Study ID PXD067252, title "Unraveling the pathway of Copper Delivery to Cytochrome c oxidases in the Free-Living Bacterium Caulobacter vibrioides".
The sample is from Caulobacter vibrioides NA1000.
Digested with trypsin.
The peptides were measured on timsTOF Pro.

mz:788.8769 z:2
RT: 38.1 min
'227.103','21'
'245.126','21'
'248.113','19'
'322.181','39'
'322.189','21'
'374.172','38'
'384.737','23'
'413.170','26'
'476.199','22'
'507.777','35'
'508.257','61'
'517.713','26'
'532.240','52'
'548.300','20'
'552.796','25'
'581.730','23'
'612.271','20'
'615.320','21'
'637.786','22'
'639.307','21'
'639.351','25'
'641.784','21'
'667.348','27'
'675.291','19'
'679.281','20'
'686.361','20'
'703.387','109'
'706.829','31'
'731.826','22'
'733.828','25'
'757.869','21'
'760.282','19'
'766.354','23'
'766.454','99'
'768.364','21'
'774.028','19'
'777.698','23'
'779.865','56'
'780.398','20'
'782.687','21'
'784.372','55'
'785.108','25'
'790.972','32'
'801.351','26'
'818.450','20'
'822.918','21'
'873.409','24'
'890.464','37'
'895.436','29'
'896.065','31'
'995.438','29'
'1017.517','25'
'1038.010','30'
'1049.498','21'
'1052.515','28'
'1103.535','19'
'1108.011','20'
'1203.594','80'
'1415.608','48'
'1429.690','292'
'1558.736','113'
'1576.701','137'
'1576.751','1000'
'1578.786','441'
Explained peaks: 322.19 = y2, 508.26 = y3, 1017.52 = y8, 1203.59 = y10, 1429.69 = y12, 245.13 = b2, 374.17 = b3, 706.83 = y12-NH3^2, 779.87 = parent-H2O^2, 1576.75 = parent
Call: FPEGEQANPVWFR (high, 99%)
Elemental formula: C74H101N19O20 | Precursor error: -4.9 ppm | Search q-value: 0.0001 | Source protein: Exopolyphosphatase GppA (CCNA_01686, A0A0H3C8J7) | Organism: Caulobacter vibrioides | Neutral mass: 1575.739 Da | Order not shown by the fragments: G4-E5, Q6-V10, F12-R13